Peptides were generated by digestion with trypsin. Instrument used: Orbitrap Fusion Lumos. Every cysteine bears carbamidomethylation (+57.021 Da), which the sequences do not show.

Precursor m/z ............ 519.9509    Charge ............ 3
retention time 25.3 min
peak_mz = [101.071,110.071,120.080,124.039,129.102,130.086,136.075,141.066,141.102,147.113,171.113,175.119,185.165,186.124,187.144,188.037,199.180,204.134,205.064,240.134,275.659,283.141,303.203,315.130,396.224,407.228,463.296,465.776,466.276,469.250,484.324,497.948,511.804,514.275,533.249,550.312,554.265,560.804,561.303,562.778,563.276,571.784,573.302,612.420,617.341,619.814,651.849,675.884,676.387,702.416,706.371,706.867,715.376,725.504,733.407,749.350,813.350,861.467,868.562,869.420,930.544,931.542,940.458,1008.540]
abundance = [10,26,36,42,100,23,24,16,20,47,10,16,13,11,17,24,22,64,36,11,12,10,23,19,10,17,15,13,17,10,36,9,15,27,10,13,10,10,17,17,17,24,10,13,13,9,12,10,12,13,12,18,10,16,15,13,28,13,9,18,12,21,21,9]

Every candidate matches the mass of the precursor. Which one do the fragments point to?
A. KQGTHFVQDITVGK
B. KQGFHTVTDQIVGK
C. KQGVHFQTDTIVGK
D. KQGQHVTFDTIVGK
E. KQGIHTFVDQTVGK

Best fit: C
Matched fragment ions of the b and y series: 5 for A, 6 for B, 12 for C, 6 for D and 5 for E.

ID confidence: confident
Annotated peaks: {"101.071": "imm Q", "110.071": "imm H", "120.080": "b2-18(2+)", "129.102": "y1-18", "130.086": "y1-17", "147.113": "y1", "186.124": "y2-18", "204.134": "y2", "240.134": "b2-17", "275.659": "b5(2+)", "303.203": "y3", "396.224": "b4-17", "514.275": "precursor-17(3+)", "550.312": "b5", "562.778": "b10-18(2+)", "563.276": "b10-17(2+)", "571.784": "b10(2+)", "573.302": "y10(2+)", "619.814": "b11-17(2+)", "706.371": "b13(2+)", "706.867": "y13-17(2+)", "715.376": "y13(2+)", "733.407": "y7", "861.467": "y8", "1008.540": "y9"}